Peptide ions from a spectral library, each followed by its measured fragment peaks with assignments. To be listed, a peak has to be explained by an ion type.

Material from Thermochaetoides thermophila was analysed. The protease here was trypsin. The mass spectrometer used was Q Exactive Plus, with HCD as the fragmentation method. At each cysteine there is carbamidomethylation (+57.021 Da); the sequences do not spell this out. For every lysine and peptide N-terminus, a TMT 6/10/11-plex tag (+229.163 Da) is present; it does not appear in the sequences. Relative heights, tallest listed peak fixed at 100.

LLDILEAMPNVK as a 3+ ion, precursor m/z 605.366
102.055 6 imm(E)
104.053 9 imm(M)
184.108 2 internal PN-CO
212.103 10 internal PN
230.170 6 cleaved tag
243.133 7 internal LE
311.171 2 internal PNV
335.210 6 y4-NH3 2+
343.254 3 b1
343.723 23 y4 2+
376.275 21 y1
409.243 2 y5 2+
456.338 3 b2
475.343 15 y2
571.364 27 b3
589.386 21 y3
656.454 2 a4
668.430 1 y4-H2O
669.413 3 y4-NH3
684.449 64 b4
686.439 100 y4
769.538 1 a5
797.533 37 b5
817.479 5 y5
888.517 2 y6
898.581 2 a6
926.575 35 b6
969.617 2 a7
997.612 38 b7
1017.559 1 y7
1100.657 1 a8
1128.652 6 b8
Confidence: 99%